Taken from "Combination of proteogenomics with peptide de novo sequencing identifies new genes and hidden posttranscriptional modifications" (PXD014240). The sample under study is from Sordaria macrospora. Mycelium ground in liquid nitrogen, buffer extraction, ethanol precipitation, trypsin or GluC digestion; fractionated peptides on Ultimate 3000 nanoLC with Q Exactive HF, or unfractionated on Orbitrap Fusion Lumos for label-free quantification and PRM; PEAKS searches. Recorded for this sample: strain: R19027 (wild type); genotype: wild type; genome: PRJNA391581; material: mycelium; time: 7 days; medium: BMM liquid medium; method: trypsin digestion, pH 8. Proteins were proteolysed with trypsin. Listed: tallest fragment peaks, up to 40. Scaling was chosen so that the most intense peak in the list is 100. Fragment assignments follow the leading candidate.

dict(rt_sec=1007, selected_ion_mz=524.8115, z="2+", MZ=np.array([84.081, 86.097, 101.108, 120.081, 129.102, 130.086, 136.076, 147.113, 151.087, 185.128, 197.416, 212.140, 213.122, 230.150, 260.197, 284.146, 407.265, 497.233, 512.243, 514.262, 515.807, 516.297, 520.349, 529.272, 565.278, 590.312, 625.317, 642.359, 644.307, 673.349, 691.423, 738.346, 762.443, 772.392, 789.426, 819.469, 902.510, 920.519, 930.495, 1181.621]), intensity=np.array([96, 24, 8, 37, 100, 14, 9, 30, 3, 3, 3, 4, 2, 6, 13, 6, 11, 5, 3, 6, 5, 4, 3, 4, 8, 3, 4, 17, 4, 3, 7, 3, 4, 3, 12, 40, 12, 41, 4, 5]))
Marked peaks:
84.08	immonium K-NH3
86.10	immonium L/I
101.11	a(1)
120.08	immonium F
129.10	y(1)-H2O
130.09	y(1)-NH3
147.11	y(1)
212.14	b(2)-H2O
213.12	b(2)-NH3
230.15	b(2)
260.20	y(2)
407.27	y(3)
512.24	b(6)-NH3
515.81	precursor-H2O++
516.30	precursor-NH3++
520.35	y(4)
529.27	b(6)
642.36	b(7)
772.39	b(8)-NH3
789.43	b(8)
819.47	y(8)
902.51	b(9)
920.52	y(9)
Putative peptide: KTGAGNIFIK
Estimated confidence: 99%
PTMs: none | Elemental formula: C48H81N13O13 | Calculated mass: 1047.6077 Da | Error: +0.7 ppm | Explained intensity: 86% | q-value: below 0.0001 | From protein: Polyadenylate-binding protein (SMACR_03445, A0A8S8ZXM2) | Taxon: Sordaria macrospora | Measured neutral mass: 1047.608 Da